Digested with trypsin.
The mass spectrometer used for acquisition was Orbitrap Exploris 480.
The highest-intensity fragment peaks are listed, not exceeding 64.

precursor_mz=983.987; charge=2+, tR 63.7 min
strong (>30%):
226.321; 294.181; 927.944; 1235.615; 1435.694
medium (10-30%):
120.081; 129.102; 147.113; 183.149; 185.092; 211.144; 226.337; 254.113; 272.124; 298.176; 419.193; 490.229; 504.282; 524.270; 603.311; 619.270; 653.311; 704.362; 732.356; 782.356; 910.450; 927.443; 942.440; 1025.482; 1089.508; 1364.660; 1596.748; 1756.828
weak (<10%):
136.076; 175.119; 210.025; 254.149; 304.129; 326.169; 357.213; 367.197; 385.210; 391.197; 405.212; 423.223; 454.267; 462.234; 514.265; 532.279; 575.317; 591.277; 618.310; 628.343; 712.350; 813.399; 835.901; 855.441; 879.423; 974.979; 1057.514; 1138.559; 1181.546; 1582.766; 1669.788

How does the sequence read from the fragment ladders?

The 2+ precursor at m/z 983.987 corresponds to a neutral mass of 1965.959 Da.

y-ion series, C-terminus onward, starting at 19.018 (water plus a proton):
y1 147.113: +128.095 = K
y2 294.181: +147.068 = F
y3 423.223: +129.042 = E
y4 524.270: +101.047 = T
y5 653.311: +129.041 = E
y6 782.356: +129.045 = E
y7 910.450: +128.094 = K
y8 1025.482: +115.032 = D
y9 1138.559: +113.077 = L/I
y10 1235.615: +97.056 = P
y11 1364.660: +129.045 = E
y12 1435.694: +71.034 = A
y13 1582.766: +147.072 = F
y14 1669.788: +87.022 = S
y15 1756.828: +87.040 = S
Taking the last y ion from MH+ leaves 210.14 = a gap consistent with L/I + P

Start at 1.007 (a proton) and follow the b series from the N-terminus:
b2 211.144: +210.137 = a gap consistent with L/I + P
b3 298.176: +87.032 = S
b4 385.210: +87.034 = S
b5 532.279: +147.069 = F
b6 603.311: +71.032 = A
b7 732.356: +129.045 = E
b 1057.514: +325.158 = an unresolved gap

Reading, N- to C-terminus: {210.137}SSFAEPLDKEETEFK (unresolved stretches are given as masses). Leu and Ile weigh the same, so both are written L.

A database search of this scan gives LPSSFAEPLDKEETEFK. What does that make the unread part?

210.137 Da is LP, whose residues add up to 210.137.
The whole peptide comes to 1965.957 Da, against 1965.959 measured.

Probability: 99%
Peak annotations: y1 147.113 | y2 294.181 | y3 423.223 | y4 524.270 | y5 653.311 | y6 782.356 | y7 910.450 | y8 1025.482 | y9 1138.559 | y10 1235.615 | y10^2+ 618.310 | y11 1364.660 | y12 1435.694 | y13 1582.766 | y14 1669.788 | y15 1756.828 | y16^2+ 927.443 | b2 211.144 | b3 298.176 | b4 385.210 | b5 532.279 | b6 603.311 | b7 732.356 | b10 1057.514 | y1-18 129.102 | y3-18 405.212 | b4-18 367.197 | b5-18 514.265 | a2 183.149 | a4 357.213 | a5 504.282 | a6 575.317 | a7 704.362 | p-18^2+ 974.979 | int(PS) 185.092 | int(PSS-18) 254.113 | int(PSS) 272.124 | int(PLD) 326.169 | int(PSSF) 419.193 | int(PLDK) 454.267 | int(PSSFA) 490.229 | int(PSSFAE) 619.270 | int(PLDKEE) 712.350 | imm(F) 120.081 | y16^2+ M+1 927.944